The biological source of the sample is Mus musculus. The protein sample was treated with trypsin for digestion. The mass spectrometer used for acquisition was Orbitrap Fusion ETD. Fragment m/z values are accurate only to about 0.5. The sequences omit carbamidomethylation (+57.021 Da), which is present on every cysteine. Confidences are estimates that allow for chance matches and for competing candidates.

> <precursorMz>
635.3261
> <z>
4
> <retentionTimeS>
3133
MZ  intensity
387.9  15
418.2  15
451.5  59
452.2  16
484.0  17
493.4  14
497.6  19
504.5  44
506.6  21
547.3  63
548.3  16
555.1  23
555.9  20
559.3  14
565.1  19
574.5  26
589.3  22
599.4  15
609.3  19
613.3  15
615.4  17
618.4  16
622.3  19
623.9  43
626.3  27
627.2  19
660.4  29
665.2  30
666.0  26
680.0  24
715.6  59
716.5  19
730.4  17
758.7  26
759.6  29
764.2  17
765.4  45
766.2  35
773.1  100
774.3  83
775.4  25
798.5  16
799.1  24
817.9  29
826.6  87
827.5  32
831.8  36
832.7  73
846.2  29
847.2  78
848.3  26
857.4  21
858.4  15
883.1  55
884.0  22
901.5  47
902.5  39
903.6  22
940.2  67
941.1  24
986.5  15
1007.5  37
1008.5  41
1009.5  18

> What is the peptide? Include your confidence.
GSVKPYTNFDAERDALNIETAVK
Conf.: confident

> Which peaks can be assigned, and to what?
418.2 y4, 547.3 y5, 660.4 y6, 680.0 y12 2+, 715.6 y13 2+, 773.1 y14 2+, 847.2 b8, 826.6 b15 2+, 883.1 b16 2+, 940.2 b17 2+, 548.3 y5 13C, 848.3 b8 13C

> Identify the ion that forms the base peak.
At m/z 773.1: y14 2+, corresponding to the last 14 residues (DAERDALNIETAVK), charge 2+.

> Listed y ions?
y4, y5, y6, y12, y13 and y14.